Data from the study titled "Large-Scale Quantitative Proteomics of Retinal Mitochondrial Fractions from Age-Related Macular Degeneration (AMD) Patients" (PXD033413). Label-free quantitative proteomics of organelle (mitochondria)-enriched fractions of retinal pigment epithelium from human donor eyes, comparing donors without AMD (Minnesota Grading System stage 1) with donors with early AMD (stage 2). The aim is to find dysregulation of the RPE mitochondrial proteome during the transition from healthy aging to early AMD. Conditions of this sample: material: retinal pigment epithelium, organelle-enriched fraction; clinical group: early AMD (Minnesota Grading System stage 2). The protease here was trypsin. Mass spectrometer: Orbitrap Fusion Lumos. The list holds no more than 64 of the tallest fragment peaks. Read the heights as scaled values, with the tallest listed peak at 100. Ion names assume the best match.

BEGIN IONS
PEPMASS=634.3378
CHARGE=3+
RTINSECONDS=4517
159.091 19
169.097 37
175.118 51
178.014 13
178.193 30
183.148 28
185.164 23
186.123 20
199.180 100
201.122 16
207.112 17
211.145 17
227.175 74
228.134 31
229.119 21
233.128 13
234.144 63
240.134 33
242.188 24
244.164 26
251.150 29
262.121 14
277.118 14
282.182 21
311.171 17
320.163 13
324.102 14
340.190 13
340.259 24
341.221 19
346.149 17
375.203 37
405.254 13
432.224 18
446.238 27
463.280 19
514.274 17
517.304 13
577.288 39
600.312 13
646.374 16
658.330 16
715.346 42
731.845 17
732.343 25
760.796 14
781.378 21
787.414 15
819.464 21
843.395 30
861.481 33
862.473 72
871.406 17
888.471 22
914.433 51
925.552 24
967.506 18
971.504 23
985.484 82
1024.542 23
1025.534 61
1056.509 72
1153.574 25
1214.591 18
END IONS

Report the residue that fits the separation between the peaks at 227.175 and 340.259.
Delta = 113.084; match: leucine or isoleucine (L/I) (residue mass 113.084).

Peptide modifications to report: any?
Yes, namely oxidation on M5.

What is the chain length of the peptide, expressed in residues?
Its length is 17 residues.

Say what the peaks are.
234.144 → y2
646.374 → y6
1214.591 → y11
658.330 → y12 2+
731.845 → y13 2+
781.378 → y14 2+
227.175 → b2
340.259 → b3
199.180 → a2
732.343 → y13 2+ isotope

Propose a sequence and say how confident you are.
LLLVM(ox)TDQTSHLALDSK, 0.99